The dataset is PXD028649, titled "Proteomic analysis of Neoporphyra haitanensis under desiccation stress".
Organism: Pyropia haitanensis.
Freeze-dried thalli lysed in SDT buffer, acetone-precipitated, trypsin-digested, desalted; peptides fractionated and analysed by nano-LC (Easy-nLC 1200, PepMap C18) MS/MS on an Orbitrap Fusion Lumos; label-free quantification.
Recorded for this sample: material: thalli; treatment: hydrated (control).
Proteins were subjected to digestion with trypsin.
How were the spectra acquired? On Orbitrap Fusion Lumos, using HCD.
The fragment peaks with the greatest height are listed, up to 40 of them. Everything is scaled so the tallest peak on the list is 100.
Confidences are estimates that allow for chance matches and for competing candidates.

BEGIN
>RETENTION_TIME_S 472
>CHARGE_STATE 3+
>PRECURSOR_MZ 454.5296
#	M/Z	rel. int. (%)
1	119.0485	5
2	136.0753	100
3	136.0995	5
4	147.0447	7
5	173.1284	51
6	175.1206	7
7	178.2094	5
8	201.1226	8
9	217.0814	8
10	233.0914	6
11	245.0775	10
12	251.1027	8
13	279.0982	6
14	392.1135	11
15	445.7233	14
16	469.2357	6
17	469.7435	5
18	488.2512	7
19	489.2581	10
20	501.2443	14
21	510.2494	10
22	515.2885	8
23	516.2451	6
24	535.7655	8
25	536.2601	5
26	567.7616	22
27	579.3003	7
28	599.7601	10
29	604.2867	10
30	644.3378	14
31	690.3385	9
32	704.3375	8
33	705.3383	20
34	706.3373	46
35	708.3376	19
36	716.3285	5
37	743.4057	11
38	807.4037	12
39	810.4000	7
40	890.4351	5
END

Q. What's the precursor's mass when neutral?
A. That works out to 1360.567 Da: (m/z − 1.00728) × 3.

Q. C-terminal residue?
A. That is lysine (K).

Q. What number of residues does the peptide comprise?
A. 10 residues in total.

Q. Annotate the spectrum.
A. 579.3003 y4, 708.3376 y5, 807.4037 y6, 599.7601 y9++, 279.0982 b2, 644.3378 y5-CH4SO, 743.4057 y6-CH4SO, 567.7616 y9-CH4SO++, 251.1027 a2, 392.1135 int DEM[Oxidation], 136.0753 Imm-Y

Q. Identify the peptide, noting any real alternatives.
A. YDEM[Oxidation]VEEM[Oxidation]RK
Probability: 0.99

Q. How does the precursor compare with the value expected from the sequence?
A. The mass error is +2.2 ppm, as the calculated m/z is 454.5286.

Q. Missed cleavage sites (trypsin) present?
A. Missed cleavage count: 1; located after R9.